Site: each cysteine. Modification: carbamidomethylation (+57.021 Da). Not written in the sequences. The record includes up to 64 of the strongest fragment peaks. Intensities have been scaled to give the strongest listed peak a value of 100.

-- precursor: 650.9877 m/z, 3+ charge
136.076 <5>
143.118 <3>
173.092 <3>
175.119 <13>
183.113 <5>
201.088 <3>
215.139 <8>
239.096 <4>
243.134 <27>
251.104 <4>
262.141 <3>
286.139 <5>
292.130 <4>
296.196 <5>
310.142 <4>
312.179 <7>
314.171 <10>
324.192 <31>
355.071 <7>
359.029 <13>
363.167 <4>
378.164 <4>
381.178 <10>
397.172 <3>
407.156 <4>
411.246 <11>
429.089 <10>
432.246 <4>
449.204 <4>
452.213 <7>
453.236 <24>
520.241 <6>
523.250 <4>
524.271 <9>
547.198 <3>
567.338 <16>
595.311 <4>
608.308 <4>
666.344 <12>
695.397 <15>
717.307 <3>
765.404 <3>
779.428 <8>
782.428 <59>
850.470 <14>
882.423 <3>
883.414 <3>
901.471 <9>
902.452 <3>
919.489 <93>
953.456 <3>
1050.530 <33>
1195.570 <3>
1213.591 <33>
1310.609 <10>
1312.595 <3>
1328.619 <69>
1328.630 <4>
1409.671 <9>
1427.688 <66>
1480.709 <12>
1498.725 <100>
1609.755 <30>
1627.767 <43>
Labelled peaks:
1498.725  y13
919.489  y8
1328.619  y11
1427.688  y12
782.428  y7
1627.767  y14
1213.591  y10
1050.530  y9
324.192  b3
1609.755  y14-H2O
243.134  internal LE
453.236  b4
567.338  y5
695.397  y6
175.119  y1
1480.709  y13-H2O
411.246  y3
314.171  internal LEA
1310.609  y11-H2O
524.271  b5
901.471  y8-H2O
1409.671  y12-H2O
215.139  internal LE-CO
312.179  y2
286.139  internal AVD
296.196  a3
183.113  a2
136.076  Y immonium
378.164  internal VDY
449.204  internal AVDY
902.452  y8-NH3
201.088  internal EA
765.404  y7-NH3
173.092  internal EA-CO
883.414  b8-H2O
547.198  internal DYMH
Candidates: {"(-17.03)-QVLEAVDYMHSQGVVHR": "99%"}
Modifications: cyclisation to pyroglutamate on the N-terminus; Formula: C85H131N25O26S; Calculated mass: 1949.9418 Da; Share of listed intensity explained: 83%; Bond coverage: 13 of 16; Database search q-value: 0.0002; Measured neutral mass: 1949.941 Da

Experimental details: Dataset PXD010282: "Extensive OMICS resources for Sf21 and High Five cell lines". The study's record names Spodoptera frugiperda and Trichoplusia ni. Experimental condition: strain: High Five; material: cells; extract: tryptic peptides, high pH reversed-phase prefractionated; method: MaxQuant Andromeda peak list, HCD FTMS. enzyme=trypsin. Note that fragments of known charge are reported as if singly charged.